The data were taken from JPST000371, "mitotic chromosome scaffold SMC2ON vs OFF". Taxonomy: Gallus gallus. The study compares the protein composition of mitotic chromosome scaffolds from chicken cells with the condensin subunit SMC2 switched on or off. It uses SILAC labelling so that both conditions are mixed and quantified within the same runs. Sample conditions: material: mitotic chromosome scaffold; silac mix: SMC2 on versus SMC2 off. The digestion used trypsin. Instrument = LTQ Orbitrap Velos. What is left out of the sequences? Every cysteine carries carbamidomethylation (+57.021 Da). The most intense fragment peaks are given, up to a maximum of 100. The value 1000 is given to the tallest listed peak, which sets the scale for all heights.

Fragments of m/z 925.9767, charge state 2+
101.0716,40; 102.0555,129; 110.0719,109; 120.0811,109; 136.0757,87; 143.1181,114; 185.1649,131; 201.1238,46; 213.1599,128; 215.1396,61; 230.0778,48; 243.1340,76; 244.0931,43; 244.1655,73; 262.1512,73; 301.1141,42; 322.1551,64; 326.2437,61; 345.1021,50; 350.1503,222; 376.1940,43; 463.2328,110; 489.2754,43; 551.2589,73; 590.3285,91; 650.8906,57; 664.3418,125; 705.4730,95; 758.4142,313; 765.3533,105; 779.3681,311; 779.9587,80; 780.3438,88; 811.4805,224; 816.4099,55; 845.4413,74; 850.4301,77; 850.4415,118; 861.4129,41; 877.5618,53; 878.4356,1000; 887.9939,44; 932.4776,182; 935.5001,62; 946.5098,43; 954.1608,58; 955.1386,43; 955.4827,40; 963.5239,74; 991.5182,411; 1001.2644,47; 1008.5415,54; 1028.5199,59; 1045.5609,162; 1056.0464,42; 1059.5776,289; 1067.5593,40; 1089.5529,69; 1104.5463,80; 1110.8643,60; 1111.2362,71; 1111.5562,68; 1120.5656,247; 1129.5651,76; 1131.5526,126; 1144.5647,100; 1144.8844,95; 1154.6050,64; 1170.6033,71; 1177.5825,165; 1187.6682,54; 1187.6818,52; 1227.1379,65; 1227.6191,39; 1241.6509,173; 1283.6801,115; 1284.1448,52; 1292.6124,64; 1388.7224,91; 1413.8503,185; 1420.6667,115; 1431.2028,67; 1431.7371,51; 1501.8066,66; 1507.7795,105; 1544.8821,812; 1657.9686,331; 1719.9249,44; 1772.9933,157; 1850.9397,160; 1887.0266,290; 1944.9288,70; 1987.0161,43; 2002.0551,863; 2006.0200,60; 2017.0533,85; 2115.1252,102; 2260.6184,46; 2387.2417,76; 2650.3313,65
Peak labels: 811.4805: y7, 1154.6050: y10 +DEV, 1241.6509: y11 +S, 1388.7224: y12 +F, 1501.8066: y13 +L, 350.1503: b2 +YW, 463.2328: b3 +L, 322.1551: a2, 1850.9397: prec, 102.0555: E immonium, 120.0811: F immonium, 136.0757: Y immonium
Match: YWLFSDEVPGLFIEK(+8), likely
Neutral mass: 1849.939 Da